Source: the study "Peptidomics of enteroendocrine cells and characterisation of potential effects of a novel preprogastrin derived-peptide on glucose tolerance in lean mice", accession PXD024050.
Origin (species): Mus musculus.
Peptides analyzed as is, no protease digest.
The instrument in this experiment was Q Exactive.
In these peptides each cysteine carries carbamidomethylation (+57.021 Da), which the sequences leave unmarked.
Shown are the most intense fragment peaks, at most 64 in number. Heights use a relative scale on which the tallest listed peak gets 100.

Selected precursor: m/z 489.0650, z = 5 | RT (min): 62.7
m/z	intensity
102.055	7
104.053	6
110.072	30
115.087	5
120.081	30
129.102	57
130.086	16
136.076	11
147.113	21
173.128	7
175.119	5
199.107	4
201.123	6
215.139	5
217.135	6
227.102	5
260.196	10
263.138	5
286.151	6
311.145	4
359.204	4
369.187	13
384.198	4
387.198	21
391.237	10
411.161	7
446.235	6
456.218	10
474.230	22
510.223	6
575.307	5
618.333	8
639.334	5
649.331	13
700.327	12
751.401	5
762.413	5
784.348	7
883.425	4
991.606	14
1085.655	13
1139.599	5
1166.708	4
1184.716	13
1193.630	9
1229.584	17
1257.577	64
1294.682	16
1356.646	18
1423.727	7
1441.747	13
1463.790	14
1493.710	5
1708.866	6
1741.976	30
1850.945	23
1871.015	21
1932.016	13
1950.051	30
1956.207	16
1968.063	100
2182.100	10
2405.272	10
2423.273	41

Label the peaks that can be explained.
147.113 y1 | 260.196 y2 | 391.237 y3 | 1085.655 y9 | 1184.716 y10 | 1741.976 y15 | 1871.015 y16 | 1968.063 y17 | 286.151 b2 | 387.198 b3 | 474.230 b4 | 700.327 b6 | 1257.577 b11 | 1356.646 b12 | 1493.710 b13 | 1850.945 b16 | 2182.100 b19 | 129.102 y1-H2O | 130.086 y1-NH3 | 1166.708 y10-H2O | 1950.051 y17-H2O | 369.187 b3-H2O | 456.218 b4-H2O | 359.204 a3 | 446.235 a4 | 1229.584 a11 | 173.128 int(TV-CO) | 199.107 int(PE-CO) | 201.123 int(TV) | 227.102 int(PE) | 102.055 imm E | 104.053 imm M | 110.072 imm H

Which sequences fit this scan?
RETSPEQRGSEVHTKKTVMIK (99%)

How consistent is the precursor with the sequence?
Calculation gives m/z 489.0644, hence an error of +1.2 ppm.

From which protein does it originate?
Desmin (Des, P31001), residues 428 to 448.